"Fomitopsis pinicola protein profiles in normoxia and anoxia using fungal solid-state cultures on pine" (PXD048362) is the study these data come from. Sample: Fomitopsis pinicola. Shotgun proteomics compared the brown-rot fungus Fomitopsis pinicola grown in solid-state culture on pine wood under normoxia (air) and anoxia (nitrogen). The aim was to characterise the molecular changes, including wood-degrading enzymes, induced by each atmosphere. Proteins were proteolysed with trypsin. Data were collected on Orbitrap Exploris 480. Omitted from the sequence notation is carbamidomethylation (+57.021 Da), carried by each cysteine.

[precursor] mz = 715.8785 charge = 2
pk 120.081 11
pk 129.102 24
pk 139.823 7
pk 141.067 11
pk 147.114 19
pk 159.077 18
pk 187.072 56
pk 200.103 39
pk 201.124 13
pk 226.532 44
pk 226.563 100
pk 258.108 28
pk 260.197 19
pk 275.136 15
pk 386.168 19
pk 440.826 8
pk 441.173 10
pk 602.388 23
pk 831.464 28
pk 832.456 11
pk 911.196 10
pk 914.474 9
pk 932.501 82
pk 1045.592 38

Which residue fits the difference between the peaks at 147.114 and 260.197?
Observed 113.083, residue mass 113.084, matched to leucine or isoleucine (L/I).

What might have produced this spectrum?
GEAQITNDGATILK
Confidence: 99%

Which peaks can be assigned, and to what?
147.114 y1, 260.197 y2, 602.388 y6, 831.464 y8, 932.501 y9, 1045.592 y10, 187.072 b2, 258.108 b3, 386.168 b4, 129.102 y1-H2O, 159.077 a2, 200.103 int AQ

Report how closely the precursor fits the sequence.
The mass error is +0.8 ppm, as the calculated m/z is 715.8779.

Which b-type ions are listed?
b2, b3 and b4.

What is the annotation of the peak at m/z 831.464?
Peak at m/z 831.464, assigned y8: the last 8 residues (NDGATILK), charge 1+.

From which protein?
T-complex protein 1 subunit eta (DAEQUDRAFT_662641, A0A165TCB5, Daedalea quercina), residues 59 to 72; number of other genes with the same peptide: 1.